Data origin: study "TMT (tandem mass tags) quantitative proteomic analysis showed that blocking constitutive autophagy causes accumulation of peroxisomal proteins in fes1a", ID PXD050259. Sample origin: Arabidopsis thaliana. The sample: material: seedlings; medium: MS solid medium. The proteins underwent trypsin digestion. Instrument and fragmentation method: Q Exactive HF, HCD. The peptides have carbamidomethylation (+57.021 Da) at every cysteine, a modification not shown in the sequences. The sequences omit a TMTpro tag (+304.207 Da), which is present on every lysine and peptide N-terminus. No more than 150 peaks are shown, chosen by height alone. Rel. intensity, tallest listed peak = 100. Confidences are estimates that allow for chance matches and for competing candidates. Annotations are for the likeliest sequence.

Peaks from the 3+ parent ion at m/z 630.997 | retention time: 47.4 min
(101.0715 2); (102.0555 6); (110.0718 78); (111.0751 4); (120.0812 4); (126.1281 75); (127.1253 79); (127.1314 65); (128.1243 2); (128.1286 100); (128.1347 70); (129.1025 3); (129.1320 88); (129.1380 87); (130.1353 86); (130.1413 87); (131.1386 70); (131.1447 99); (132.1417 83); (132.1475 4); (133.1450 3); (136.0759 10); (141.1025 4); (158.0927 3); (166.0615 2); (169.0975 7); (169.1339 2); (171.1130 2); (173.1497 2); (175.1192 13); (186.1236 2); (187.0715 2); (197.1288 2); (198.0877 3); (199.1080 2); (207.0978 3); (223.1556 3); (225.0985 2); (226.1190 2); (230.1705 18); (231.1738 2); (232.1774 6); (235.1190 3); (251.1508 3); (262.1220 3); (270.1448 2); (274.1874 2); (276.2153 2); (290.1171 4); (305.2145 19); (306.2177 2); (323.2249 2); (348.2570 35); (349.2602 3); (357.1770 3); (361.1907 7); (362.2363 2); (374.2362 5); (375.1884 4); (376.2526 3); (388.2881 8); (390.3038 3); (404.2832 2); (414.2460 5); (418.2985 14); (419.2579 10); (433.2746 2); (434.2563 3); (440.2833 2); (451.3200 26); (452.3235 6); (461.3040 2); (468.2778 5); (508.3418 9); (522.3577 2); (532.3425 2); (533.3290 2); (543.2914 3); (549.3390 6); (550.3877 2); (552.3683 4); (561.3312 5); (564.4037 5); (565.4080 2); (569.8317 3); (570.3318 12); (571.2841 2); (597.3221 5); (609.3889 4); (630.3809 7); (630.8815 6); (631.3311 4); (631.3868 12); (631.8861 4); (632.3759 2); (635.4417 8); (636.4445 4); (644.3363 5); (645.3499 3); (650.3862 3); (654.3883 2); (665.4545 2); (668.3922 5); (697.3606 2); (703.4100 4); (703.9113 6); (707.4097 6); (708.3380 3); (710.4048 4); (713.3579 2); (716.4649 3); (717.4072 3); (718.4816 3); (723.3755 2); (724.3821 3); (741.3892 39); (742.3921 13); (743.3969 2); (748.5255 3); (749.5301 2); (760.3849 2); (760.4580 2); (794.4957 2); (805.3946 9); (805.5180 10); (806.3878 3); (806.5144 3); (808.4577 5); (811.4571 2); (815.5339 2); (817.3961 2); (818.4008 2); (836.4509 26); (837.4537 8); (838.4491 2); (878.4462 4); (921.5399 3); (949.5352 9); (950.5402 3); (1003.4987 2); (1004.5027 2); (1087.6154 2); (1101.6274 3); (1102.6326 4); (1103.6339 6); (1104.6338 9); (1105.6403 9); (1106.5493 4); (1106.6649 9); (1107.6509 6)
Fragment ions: 128.1286 reporter ion; 131.1447 reporter ion; 129.1320 reporter ion; 130.1413 reporter ion; 129.1380 reporter ion; 130.1353 reporter ion; 132.1417 reporter ion; 127.1253 reporter ion; 110.0718 imm H; 126.1281 reporter ion; 131.1386 reporter ion; 128.1347 reporter ion; 127.1314 reporter ion; 741.3892 y7-CH4SO; 836.4509 b5; 305.2145 whole tag; 418.2985 b1; 742.3921 y7-CH4SO 13C; 175.1192 y1; 949.5352 b6; 805.3946 y7; 837.4537 b5 13C; 707.4097 b4; 102.0555 imm E; 549.3390 b2; 808.4577 a5; 644.3363 y6-CH4SO; 414.2460 y4-CH4SO; 111.0751 imm H 13C; 290.1171 int. MTG; 878.4462 y8-CH4SO; 132.1475 reporter ion; 650.3862 b3; 390.3038 a1; 133.1450 reporter ion; 950.5402 b6 13C; 158.0927 y1-NH3; 921.5399 a6; 708.3380 y6; 543.2914 y5-CH4SO; 274.1874 y2; 743.3969 y7-CH4SO 13C2; 306.2177 whole tag 13C; 128.1243 reporter ion
Match: LMTGELHPTEGM[Oxidation]VR, 0.99
Chemical formula: C74[13C]7H136N20[15N]2O25S2
Theoretical neutral mass: 1889.9664 Da
Cleavages seen: 10 of 13
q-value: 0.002
Protein match: ABC transporter F family member 1 (ABCF1, Q9FJH6)
Taxon: Arabidopsis thaliana
Observed mass: 1889.969 Da
Residues whose order the peaks leave open: T9-M12